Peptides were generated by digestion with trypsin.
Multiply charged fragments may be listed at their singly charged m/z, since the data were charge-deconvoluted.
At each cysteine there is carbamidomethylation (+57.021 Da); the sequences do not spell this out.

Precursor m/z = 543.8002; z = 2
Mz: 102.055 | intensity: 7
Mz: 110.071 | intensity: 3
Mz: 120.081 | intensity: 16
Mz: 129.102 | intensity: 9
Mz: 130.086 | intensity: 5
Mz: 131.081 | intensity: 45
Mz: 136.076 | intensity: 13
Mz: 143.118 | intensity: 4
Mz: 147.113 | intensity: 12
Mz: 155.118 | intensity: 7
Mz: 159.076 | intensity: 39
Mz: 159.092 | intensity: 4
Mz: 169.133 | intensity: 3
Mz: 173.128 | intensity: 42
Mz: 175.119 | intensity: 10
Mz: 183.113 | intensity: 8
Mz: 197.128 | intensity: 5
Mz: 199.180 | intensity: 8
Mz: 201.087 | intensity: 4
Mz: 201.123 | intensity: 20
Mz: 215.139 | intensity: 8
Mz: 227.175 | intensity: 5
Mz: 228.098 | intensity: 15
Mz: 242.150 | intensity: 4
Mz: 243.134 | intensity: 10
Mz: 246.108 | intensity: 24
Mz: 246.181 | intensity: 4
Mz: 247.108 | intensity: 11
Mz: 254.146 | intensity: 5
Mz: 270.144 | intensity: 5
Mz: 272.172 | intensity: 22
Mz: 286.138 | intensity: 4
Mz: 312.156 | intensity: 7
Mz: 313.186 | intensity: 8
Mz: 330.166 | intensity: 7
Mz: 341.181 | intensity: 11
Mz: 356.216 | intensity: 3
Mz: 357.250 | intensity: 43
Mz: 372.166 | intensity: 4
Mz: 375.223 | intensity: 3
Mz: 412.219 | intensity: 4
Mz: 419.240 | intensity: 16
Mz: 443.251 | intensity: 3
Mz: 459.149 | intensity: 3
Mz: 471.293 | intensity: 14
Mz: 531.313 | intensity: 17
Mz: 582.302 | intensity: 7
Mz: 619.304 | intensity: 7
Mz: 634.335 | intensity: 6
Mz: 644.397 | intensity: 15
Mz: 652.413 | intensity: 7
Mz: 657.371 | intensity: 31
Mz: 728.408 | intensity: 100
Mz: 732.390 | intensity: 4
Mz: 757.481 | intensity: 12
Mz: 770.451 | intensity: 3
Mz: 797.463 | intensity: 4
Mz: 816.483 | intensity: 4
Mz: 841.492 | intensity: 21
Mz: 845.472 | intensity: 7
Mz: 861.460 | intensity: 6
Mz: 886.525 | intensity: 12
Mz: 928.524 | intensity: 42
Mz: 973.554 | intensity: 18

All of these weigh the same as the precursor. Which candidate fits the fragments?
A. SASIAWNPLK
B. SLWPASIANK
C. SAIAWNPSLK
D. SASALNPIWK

Candidate A. b and y ion matches: 9 for A, 2 for B, 3 for C and 7 for D.

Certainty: 99%
Annotated peaks:
- y1-H2O, 129.10
- y1-NH3, 130.09
- a2, 131.08
- y1, 147.11
- b2, 159.08
- Imm-W, 159.09
- SI-CO internal, 173.13
- SI-H2O internal, 183.11
- SI internal, 201.12
- b3-H2O, 228.10
- b3, 246.11
- b4-H2O, 341.18
- y3, 357.25
- AWN internal, 372.17
- b5-H2O, 412.22
- y4, 471.29
- y5, 657.37
- y6, 728.41
- y7, 841.49
- y8, 928.52